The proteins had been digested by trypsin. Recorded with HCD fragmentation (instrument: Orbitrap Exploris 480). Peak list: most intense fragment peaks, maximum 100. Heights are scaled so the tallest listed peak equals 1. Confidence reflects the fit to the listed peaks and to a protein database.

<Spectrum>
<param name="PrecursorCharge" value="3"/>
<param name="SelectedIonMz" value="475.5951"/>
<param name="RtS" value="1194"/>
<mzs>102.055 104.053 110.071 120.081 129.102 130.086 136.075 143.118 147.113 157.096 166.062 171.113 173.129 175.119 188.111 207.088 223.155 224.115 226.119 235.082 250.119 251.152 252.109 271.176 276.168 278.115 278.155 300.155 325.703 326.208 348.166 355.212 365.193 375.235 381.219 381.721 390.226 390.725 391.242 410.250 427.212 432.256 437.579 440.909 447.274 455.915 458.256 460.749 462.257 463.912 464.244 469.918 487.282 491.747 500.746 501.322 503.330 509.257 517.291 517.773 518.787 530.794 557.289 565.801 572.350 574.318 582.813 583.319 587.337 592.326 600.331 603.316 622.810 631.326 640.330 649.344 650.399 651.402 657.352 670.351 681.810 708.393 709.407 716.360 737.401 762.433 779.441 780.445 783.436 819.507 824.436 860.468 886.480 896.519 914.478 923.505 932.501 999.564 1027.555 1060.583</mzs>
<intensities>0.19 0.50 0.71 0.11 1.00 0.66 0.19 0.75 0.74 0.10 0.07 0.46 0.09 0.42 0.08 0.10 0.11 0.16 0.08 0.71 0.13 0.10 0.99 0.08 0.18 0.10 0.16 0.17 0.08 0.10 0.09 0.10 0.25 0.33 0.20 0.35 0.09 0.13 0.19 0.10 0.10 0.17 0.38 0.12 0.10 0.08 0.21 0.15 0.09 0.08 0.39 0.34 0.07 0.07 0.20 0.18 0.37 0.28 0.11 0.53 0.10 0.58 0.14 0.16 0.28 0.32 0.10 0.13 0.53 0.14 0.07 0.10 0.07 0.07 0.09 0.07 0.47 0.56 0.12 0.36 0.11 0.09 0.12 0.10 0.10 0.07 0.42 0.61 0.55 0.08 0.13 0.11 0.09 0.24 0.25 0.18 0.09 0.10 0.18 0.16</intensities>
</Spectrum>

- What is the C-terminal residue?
  Residue: lysine (K).

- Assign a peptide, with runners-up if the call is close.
  NHISLTRPDLMK
Match confidence: almost certain

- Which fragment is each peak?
  104.053 Imm-M, 110.071 Imm-H, 129.102 y1-H2O, 130.086 y1-NH3, 147.113 y1, 224.115 a2, 235.082 b2-NH3, 252.109 b2, 278.155 y2, 348.166 b3-NH3, 355.212 internal-TRP, 365.193 b3, 391.242 y3, 437.579 y11+++, 469.918 prec-NH3+++, 487.282 y8++, 509.257 b9-NH3++, 517.773 b9++, 530.794 y9++, 565.801 b10-NH3++, 574.318 b10++, 587.337 y10++, 603.316 y5, 631.326 b11-NH3++, 860.468 y7, 1060.583 y9
Likely interfering peptide: GLEFKVTR, charge 2, m/z 475.28; its peaks: 171.113 b2, 175.119 y1, 276.168 y2, 300.155 b3, 375.235 y3, 503.330 y4, 650.399 y5, 779.441 y6